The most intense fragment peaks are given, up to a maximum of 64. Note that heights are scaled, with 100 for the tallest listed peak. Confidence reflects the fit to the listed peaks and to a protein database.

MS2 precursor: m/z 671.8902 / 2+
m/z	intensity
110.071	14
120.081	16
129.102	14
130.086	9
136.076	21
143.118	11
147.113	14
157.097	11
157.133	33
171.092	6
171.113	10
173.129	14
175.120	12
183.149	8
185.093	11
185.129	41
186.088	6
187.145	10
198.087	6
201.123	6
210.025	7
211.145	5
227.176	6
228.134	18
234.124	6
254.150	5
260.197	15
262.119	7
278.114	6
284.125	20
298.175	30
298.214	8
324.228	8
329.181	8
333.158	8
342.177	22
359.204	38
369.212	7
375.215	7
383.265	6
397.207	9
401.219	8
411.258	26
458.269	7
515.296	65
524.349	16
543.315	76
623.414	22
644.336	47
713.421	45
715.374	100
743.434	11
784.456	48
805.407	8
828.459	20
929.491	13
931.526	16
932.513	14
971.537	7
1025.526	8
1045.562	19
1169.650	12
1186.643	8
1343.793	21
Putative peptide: ALLNFAGLPADIK
Confidence in the match: 0.99
Theoretical neutral mass: 1341.7656 Da
Precursor mass error: +0.2 ppm
Intensity explained: 35%
Backbone bonds with an ion: 8 of 12
Neutral mass: 1341.766 Da
Order not shown by the fragments: A1-L2, G7-L8, P9-D11
Assigned peaks: imm(F) = 120.081 | y1-H2O = 129.102 | y1-NH3 = 130.086 | y1 = 147.113 | a2 = 157.133 | b2 = 185.129 | y2 = 260.197 | internal PAD = 284.125 | b3 = 298.214 | internal NFA = 333.158 | internal LPAD = 397.207 | y5 = 543.315 | y7 = 713.421 | y8 = 784.456 | y9 = 931.526 | y10 = 1045.562

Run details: Enzyme used for proteolysis: trypsin. Peaks come from MaxQuant's processed lists, in which most multiply charged fragments are given as 1+.